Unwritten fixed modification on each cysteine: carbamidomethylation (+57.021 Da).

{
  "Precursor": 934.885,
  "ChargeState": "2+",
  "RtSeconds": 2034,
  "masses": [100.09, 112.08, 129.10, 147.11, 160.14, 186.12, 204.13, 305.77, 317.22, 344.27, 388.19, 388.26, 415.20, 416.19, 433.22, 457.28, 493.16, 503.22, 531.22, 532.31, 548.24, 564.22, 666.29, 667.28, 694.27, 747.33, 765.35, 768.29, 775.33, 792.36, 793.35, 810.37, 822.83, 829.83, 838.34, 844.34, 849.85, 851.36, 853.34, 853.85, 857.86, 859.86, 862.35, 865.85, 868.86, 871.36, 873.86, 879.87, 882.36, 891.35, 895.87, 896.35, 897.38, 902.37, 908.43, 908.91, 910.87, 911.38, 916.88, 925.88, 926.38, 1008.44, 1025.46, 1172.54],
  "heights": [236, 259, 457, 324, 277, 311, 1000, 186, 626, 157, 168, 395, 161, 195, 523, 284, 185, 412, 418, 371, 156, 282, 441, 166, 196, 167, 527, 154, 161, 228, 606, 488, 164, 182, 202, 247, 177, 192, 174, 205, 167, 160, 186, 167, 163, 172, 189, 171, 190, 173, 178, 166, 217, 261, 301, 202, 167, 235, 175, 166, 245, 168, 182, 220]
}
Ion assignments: y1 +K (147.11) | y2 +G (204.13) | y3 +L (317.22) | y4 +A (388.26) | y6 +GS (532.31) | b4 (416.19) | b5 +D (531.22) | b7 +YV (793.35) | b9 +SQ (1008.44) | y1-H2O (129.10) | y2-H2O (186.12) | y5-H2O (457.28) | y16-NH3 2+ (868.86) | b7-H2O (775.33) | a4 (388.19) | a5 (503.22) | a7 (765.35) | precursor-H2O 2+ (925.88) | precursor-H2O 2+ isotope (926.38)
Proposed sequence: DSGRDYVSQFEGSALGK with an iron(III) ion in place of three protons (+52.911 Da) (unlocalised) (good, 90%)
Source protein: Apolipoprotein A-I (APOA1, P02647)
Neutral mass: 1867.755 Da

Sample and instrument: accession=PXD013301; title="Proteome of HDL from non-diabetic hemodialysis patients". The sample is from Homo sapiens. Conditions of this sample: material: HDL from plasma; clinical group: healthy control (potential kidney donor). Digestion protease: trypsin. The peptides were measured on Q Exactive.